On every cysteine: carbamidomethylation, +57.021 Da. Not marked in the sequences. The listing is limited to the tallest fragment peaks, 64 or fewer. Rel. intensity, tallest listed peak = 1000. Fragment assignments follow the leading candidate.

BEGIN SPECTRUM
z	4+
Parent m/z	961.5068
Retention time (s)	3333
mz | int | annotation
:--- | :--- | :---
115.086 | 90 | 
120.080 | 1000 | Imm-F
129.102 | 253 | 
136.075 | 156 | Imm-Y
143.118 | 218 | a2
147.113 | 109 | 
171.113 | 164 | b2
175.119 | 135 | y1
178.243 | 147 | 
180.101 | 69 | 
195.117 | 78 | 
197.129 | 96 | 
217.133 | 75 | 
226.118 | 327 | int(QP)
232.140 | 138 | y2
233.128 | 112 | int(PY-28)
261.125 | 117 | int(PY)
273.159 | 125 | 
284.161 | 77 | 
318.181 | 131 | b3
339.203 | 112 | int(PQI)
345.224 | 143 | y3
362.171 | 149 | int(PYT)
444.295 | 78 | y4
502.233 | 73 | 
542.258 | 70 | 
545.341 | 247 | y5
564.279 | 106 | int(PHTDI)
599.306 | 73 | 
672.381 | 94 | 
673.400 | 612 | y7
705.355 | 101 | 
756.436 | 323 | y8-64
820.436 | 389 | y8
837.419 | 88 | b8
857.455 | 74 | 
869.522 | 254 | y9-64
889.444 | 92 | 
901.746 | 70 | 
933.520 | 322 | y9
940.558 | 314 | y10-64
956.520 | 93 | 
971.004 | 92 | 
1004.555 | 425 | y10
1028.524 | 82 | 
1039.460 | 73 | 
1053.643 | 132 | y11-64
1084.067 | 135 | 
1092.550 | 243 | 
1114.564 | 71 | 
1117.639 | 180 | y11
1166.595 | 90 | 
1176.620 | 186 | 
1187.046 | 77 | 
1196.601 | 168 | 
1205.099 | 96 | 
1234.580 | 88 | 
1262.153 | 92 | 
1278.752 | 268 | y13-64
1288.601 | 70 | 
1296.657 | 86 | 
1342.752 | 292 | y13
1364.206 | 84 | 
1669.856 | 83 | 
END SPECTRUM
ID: GLFPYTSAPHTDILVNLFKEEQPQIALM[Oxidation]GATVIGR
Estimated confidence: good
Formula: C175H276N44O51S
Precursor error: -2.5 ppm
Explained intensity: 65%
Backbone bonds with an ion: 14 of 34
Measured neutral mass: 3841.998 Da
Residues the ladder does not order: G1-L2, P4-A8, P9-Q22, P23-Q24, G29-A30

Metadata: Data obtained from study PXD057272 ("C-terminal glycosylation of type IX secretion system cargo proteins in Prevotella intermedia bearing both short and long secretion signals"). Derived from Prevotella intermedia ATCC 25611 = DSM 20706. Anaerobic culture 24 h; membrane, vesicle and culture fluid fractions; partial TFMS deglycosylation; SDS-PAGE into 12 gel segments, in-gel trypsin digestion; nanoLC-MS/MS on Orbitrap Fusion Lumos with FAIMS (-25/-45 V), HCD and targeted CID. Experimental condition: strain: ATCC 25611; medium: brain-heart infusion and tryptic soy broth with hemin, vitamin K and cysteine; time: 24 h growth. The sample was digested using trypsin. Acquisition instrument: Orbitrap Fusion Lumos.